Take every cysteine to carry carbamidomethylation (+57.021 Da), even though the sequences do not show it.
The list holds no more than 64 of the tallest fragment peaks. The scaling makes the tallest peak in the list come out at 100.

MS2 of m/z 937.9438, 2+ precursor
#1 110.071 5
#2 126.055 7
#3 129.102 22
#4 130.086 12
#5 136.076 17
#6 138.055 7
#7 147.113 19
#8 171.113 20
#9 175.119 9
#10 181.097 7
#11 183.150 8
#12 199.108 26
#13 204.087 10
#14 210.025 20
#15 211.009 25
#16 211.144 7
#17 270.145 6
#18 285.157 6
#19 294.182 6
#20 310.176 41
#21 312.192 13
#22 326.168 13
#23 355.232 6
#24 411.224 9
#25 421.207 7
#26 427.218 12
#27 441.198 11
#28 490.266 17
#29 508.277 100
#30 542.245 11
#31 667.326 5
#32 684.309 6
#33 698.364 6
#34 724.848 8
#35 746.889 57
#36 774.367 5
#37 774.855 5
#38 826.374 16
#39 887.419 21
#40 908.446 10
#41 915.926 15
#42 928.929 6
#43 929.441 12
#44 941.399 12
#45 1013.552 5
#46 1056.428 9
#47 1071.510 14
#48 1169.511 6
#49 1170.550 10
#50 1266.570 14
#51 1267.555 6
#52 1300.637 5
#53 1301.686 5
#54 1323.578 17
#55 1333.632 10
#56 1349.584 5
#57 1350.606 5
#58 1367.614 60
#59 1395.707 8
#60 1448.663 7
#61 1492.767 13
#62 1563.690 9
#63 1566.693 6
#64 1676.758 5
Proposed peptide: TPLDDYVYREDPTYK
Probability: 99%
Mods: none | Molecular formula: C85H123N19O29 | Error: -0.2 ppm | Intensity explained: 57% | Backbone bonds with an ion: 11 of 14 | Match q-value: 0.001
Fragment assignments: 147.113 y1; 310.176 y2; 411.224 y3; 508.277 y4; 908.446 y7; 1071.510 y8; 1333.632 y10; 667.326 y10 2+; 1448.663 y11; 1563.690 y12; 887.419 y14 2+; 199.108 b2; 312.192 b3; 427.218 b4; 542.245 b5; 1367.614 b11; 684.309 b11 2+; 129.102 y1-H2O; 130.086 y1-NH3; 490.266 y4-H2O; 181.097 b2-H2O; 294.182 b3-H2O; 171.113 a2; 183.150 internal-PL-CO; 211.144 internal-PL; 441.198 internal-PLDD; 136.076 imm Y

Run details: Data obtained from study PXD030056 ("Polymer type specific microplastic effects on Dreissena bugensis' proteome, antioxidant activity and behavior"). Sample organism: Dreissena rostriformis bugensis. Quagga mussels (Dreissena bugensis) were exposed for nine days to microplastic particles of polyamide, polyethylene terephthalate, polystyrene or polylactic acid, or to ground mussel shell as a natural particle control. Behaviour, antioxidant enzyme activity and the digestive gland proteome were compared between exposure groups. Protease for the digest: trypsin. The measurements were made on Q Exactive HF-X.